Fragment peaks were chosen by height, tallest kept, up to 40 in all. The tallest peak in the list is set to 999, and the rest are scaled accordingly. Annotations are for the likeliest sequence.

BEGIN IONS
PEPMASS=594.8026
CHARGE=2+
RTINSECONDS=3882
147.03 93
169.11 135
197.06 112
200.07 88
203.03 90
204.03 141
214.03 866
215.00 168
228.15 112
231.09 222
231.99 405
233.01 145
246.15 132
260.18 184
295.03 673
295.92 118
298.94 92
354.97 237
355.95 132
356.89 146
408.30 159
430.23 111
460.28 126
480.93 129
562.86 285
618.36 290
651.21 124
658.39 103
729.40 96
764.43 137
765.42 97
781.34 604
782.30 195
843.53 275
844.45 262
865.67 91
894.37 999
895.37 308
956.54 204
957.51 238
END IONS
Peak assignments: y(1) +K at 147.03, y(2) +L at 260.18, y(4) +AE at 460.28, y(6) +SA at 618.36, y(7) +Y at 781.34, y(8) +I at 894.37, b(2) +FM[Oxidation] at 295.03, b(3) +I at 408.30, b(5) +YS at 658.39, b(6) +A at 729.40, y(8) 13C at 895.37
First choice: FM[Oxidation]IYSAAELK (high, 99%)
Modifications: oxidation on M2; Matched intensity: 40%; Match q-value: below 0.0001; Protein: Rubredoxin (HMPREF0389_01462, D6GTM4); Protein's organism: Filifactor alocis

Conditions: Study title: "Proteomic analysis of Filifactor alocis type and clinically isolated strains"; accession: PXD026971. Sample from Filifactor alocis. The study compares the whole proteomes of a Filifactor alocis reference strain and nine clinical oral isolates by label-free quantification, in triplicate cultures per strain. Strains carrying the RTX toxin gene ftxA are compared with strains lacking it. Sample details: material: cells; medium: fastidious anaerobe agar; time: 3 days; extract: tryptic digest (PreOmics iST). The protein sample was treated with trypsin for digestion. Precursors were fragmented using HCD; instrument: Orbitrap Fusion. Fragment masses are of low resolution, good to about 0.5 m/z.